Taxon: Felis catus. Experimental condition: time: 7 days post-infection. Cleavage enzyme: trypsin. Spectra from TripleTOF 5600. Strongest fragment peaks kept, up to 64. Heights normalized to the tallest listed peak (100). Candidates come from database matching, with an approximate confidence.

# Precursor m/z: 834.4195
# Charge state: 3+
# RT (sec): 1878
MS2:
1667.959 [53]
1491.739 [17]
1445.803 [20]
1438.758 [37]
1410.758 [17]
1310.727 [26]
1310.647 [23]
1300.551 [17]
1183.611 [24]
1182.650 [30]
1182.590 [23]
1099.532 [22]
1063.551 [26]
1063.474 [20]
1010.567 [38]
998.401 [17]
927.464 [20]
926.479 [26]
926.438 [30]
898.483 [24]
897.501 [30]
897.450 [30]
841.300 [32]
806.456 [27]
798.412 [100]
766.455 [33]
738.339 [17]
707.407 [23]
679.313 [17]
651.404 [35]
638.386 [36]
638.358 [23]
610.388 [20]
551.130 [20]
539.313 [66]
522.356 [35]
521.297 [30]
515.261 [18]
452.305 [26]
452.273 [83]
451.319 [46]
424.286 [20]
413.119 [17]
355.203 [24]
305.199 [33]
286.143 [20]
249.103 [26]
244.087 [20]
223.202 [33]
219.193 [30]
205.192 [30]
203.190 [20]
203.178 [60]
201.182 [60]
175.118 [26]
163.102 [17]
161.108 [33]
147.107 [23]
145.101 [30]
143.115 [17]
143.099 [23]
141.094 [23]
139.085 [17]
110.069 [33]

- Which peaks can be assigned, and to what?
  110.069 (immonium H), 424.286 (a1), 451.319 (y1), 452.273 (b1), 521.297 (b2-H2O), 522.356 (y2), 539.313 (b2), 610.388 (a3), 638.386 (b3), 651.404 (y3), 798.412 (b4), 926.438 (y5), 1010.567 (b6), 1182.590 (b8), 1310.647 (b9), 1438.758 (b10)

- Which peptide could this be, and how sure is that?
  {"[iTRAQ8plex]-FSVC[Carbamidomethyl]VLGDQQHC[Carbamidomethyl]DEAK[iTRAQ8plex]": "firm"}